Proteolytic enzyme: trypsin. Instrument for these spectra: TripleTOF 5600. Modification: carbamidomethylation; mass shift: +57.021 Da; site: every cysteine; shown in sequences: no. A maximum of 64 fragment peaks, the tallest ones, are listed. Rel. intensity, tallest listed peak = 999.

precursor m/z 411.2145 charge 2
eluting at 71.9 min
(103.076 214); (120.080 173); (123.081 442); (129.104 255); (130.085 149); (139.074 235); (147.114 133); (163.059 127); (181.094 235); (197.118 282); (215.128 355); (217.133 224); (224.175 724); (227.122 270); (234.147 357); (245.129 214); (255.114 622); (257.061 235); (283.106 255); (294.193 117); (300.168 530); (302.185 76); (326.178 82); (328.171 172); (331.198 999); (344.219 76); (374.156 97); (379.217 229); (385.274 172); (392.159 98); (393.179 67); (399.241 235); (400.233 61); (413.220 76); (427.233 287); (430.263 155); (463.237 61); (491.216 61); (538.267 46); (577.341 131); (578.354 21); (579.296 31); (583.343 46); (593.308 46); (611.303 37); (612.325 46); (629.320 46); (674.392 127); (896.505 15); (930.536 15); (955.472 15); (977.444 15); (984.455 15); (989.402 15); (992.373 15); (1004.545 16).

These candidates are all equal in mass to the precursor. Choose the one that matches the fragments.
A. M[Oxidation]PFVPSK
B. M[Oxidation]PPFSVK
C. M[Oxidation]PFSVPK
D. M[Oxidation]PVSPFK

Answer: A
b and y ions with a match: 7 for A, 3 for B, 5 for C and 3 for D.

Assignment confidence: 0.99
Labelled peaks: 120.080 is F immonium | 129.104 is y1-H2O | 130.085 is y1-NH3 | 147.114 is y1 | 234.147 is y2 | 331.198 is y3 | 374.156 is b3-H2O | 379.217 is parent-CH4SO^2+ | 392.159 is b3 | 430.263 is y4 | 577.341 is y5 | 674.392 is y6